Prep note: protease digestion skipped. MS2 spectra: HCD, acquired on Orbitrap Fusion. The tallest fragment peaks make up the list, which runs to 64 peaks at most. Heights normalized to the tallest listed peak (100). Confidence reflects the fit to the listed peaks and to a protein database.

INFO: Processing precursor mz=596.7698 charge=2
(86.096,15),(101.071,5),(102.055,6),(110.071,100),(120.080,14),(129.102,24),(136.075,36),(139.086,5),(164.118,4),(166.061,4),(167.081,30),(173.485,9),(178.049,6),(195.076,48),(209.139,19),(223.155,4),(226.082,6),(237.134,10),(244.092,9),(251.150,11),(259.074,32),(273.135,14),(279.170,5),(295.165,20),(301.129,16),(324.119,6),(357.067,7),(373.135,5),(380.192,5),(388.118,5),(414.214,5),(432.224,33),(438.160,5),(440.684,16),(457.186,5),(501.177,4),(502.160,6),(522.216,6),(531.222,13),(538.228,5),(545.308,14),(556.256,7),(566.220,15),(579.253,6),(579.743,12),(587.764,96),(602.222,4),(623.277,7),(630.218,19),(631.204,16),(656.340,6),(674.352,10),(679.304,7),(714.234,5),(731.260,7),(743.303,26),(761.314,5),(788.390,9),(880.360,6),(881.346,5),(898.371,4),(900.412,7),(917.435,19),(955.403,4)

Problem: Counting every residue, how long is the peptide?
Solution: A total of 9 residues.

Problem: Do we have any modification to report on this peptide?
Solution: Yes. To be listed: oxidation on M2.

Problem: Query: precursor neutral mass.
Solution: Neutral mass = 2 × (m/z − 1.00728) = 1191.525 Da.

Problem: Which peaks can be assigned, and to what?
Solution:
295.165 → y2
432.224 → y3
545.308 → y4
674.352 → y5
788.390 → y6
917.435 → y7
761.314 → b6
898.371 → b7
531.222 → b8(2+)
414.214 → y3-H2O
656.340 → y5-H2O
900.412 → y7-NH3
259.074 → b2-NH3
388.118 → b3-NH3
501.177 → b4-H2O
502.160 → b4-NH3
630.218 → b5-H2O
631.204 → b5-NH3
743.303 → b6-H2O
880.360 → b7-H2O
881.346 → b7-NH3
440.684 → b7-H2O(2+)
522.216 → b8-H2O(2+)
101.071 → a1
587.764 → precursor-H2O(2+)
223.155 → int IH-CO
226.082 → int EN-H2O
244.092 → int EN
251.150 → int IH
273.135 → int HY-CO
301.129 → int HY
373.135 → int ENE
380.192 → int EIH
86.096 → imm(L/I)
102.055 → imm(E)
110.071 → imm(H)
136.075 → imm(Y)

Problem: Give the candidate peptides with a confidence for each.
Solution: QM(+15.99)ENEIHYL
Certainty: 99%

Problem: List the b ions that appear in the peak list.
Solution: b6, b7 and b8.

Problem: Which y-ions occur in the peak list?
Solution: y2, y3, y4, y5, y6 and y7.